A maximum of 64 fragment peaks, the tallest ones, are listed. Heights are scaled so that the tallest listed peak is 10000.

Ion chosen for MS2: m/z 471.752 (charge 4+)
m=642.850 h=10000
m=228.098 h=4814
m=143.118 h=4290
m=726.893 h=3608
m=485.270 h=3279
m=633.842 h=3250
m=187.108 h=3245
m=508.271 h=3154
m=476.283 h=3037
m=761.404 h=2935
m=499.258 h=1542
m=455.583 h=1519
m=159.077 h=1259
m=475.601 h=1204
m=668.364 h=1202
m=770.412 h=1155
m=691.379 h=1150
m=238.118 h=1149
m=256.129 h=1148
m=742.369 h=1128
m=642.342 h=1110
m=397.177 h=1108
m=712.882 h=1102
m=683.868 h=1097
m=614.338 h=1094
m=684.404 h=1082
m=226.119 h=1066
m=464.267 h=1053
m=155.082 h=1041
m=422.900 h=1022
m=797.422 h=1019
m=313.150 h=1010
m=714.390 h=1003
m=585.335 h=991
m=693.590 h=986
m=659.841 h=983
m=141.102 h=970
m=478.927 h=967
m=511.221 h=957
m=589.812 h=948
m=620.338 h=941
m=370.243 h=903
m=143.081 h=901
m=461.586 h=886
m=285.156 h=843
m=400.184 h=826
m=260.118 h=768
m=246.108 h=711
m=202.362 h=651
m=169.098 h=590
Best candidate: GIKADKADKAAASGPASASAP
How sure: 0.99
Formula: C79H134N24O29; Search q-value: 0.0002; Source protein: Integral membrane protein 2C (Itm2c, Q91VK4); Observed mass: 1882.979 Da
Annotated peaks: b3-H2O++ = 141.102 | int(AA) = 143.081 | a2+ = 143.118 | int(GP) = 155.082 | int(AS) = 159.077 | y2-H2O+ = 169.098 | y2+ = 187.108 | int(GPA) = 226.119 | int(SAS-H2O) = 228.098 | int(SAS) = 246.108 | y3-H2O+ = 256.129 | int(ASGP) = 313.150 | b4+ = 370.243 | b9++ = 464.267 | b5+ = 485.270 | b13++ = 614.338 | b14-H2O++ = 633.842 | b14++ = 642.850 | b7+ = 684.404 | b15++ = 691.379 | b16++ = 726.893 | b17-H2O++ = 761.404 | b17++ = 770.412 | b18-NH3++ = 797.422

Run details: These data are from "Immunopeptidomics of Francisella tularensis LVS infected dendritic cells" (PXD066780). Peptides analyzed as is, no protease digest. Measured on Q Exactive.